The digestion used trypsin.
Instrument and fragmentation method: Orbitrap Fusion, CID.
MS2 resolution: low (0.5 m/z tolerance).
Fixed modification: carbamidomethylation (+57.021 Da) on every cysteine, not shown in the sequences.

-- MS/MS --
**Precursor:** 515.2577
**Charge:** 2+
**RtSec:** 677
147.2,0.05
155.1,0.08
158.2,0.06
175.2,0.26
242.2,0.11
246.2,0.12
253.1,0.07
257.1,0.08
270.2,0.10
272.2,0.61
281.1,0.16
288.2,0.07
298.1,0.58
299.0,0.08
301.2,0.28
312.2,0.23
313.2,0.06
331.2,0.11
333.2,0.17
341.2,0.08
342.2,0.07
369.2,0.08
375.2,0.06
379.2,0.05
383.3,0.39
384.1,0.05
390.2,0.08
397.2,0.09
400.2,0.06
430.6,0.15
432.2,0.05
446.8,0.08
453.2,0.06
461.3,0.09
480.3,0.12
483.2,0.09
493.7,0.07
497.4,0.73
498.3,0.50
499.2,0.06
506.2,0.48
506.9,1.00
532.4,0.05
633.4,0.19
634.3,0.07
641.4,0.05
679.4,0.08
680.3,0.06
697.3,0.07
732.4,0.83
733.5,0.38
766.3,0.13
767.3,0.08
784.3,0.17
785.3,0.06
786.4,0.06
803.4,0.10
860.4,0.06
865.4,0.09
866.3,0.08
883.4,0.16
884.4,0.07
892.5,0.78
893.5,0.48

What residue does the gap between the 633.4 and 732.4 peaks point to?
The peaks are 99.0 apart, matching valine (V) with residue mass 99.1.

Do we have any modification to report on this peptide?
No reportable modification.

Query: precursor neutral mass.
First m/z − 1.00728, then × 2: 1028.501 Da.

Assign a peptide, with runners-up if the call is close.
#1 HCVNSVSVK | 99%

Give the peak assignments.
147.2: y1, 246.2: y2, 270.2: a2, 281.1: b2-NH3, 298.1: b2, 333.2: y3, 369.2: a3, 379.2: b3-H2O, 397.2: b3, 432.2: y4, 446.8: y8++, 483.2: a4, 506.2: precursor-H2O++, 633.4: y6, 634.3: y6 isotope, 697.3: b6, 732.4: y7, 733.5: y7 isotope, 766.3: b7-H2O, 784.3: b7, 785.3: b7 isotope, 865.4: b8-H2O, 883.4: b8, 884.4: b8 isotope, 892.5: y8, 893.5: y8 isotope

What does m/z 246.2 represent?
The peak at m/z 246.2 is assigned to y2, which represents the last 2 residues (VK), charge 1+.